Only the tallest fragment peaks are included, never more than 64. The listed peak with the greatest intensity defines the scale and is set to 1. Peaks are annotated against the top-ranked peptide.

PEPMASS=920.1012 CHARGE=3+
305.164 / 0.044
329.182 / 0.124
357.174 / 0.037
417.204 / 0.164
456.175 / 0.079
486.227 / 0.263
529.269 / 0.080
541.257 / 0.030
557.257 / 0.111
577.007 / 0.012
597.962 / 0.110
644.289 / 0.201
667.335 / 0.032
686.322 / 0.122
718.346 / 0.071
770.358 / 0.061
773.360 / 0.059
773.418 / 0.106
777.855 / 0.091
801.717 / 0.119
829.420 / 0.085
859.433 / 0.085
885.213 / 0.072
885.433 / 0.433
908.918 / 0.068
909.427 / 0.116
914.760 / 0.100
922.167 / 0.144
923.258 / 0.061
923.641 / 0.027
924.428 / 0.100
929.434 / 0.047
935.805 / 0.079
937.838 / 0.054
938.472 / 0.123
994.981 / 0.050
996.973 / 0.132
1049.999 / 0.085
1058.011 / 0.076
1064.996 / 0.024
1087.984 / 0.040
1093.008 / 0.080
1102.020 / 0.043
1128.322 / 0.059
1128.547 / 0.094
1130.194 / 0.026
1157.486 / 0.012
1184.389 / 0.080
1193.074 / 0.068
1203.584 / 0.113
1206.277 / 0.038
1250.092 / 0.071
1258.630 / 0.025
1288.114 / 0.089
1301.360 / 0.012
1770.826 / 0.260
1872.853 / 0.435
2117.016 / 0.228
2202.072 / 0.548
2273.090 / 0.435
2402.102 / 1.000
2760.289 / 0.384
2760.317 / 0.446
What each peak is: y7 = 718.346; y16^2 = 777.855; y18^2 = 908.918; y21^2 = 1058.011; y22 = 2202.072; y23 = 2273.090; y24 = 2402.102; b4 = 357.174; b5 = 486.227; b6 = 557.257; b7 = 644.289; b9 = 885.433; b19 = 1872.853; y5-17 = 529.269; y22-17^2 = 1093.008; y23-17^2 = 1128.547; y24-17^2 = 1193.074; b10-18 = 924.428; a4 = 329.182; y18^2+i = 909.427
Call: DAGIEASQIGYVNAHGTSTPAGDKAEAQ
P(correct): 0.85
Runners-up: something else (prob. 0.15)
Modifications: none; Calculated mass: 2757.2842 Da; Matched intensity: 52%; Backbone bonds with an ion: 9 of 27; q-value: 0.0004; Protein match: 3-oxoacyl-[acyl-carrier-protein] synthase 2 (fabF, P0AAI7)

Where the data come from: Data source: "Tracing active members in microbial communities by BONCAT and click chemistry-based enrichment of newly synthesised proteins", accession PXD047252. The study covers Saccharomyces cerevisiae and Escherichia coli str. K-12 substr. W3110. Experimental condition: extract: newly synthesised protein eluate (amino acid-blocked streptavidin beads). For digestion, trypsin was used. The instrument in this experiment was Bruker Daltonics timsTOF series.